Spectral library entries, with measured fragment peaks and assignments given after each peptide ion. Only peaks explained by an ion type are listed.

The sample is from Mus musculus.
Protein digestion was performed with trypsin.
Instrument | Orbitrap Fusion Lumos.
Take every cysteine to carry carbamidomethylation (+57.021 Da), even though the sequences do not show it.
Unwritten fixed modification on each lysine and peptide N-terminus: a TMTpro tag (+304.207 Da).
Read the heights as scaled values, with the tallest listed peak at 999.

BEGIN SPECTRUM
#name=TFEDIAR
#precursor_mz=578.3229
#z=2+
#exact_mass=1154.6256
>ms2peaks
102.055 : 84 [immonium E]
112.088 : 95 [immonium R-NH3]
120.081 : 150 [immonium F]
158.093 : 189 [y1-NH3]
175.120 : 999 [y1]
185.128 : 45 [internal IA]
229.131 : 211 [y2-NH3]
245.080 : 41 [internal ED]
246.157 : 129 [y2]
249.126 : 51 [internal FE-CO]
277.118 : 71 [internal FE]
305.216 : 84 [intact tag]
342.215 : 54 [y3-NH3]
359.242 : 881 [y3]
392.146 : 206 [internal FED]
406.260 : 148 [b1]
457.246 : 60 [y4-NH3]
474.271 : 218 [y4]
553.336 : 117 [b2]
603.309 : 63 [y5]
654.378 : 45 [a3]
682.373 : 123 [b3]
750.381 : 89 [y6]
779.377 : 41 [b4-H2O]
797.403 : 810 [b4]
910.500 : 63 [b5]
981.508 : 93 [b6]
END SPECTRUM
Certainty: 0.99

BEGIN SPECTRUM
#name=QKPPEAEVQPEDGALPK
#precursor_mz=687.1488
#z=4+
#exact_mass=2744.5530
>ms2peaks
101.072 : 45 [immonium Q]
102.056 : 27 [immonium E]
173.056 : 22 [internal DG]
199.109 : 82 [internal PE-CO]
227.104 : 95 [internal PE]
244.093 : 27 [internal DGA]
274.691 : 288 [y2²⁺]
305.215 : 68 [intact tag]
342.131 : 118 [internal PED]
399.154 : 92 [internal PEDG]
433.292 : 274 [b2²⁺]
451.322 : 227 [y1]
470.188 : 56 [internal QPED]
481.821 : 28 [b3²⁺]
524.238 : 38 [internal PPEAE]
548.375 : 999 [y2]
594.869 : 208 [b5²⁺]
630.386 : 181 [b6²⁺]
661.463 : 50 [y3]
694.908 : 684 [b7²⁺]
735.443 : 25 [b8-H2O²⁺]
744.443 : 351 [b8²⁺]
789.513 : 30 [y5]
799.471 : 46 [b9-H2O²⁺]
808.473 : 394 [b9²⁺]
837.584 : 28 [a2]
865.582 : 142 [b2]
END SPECTRUM
Certainty: 0.99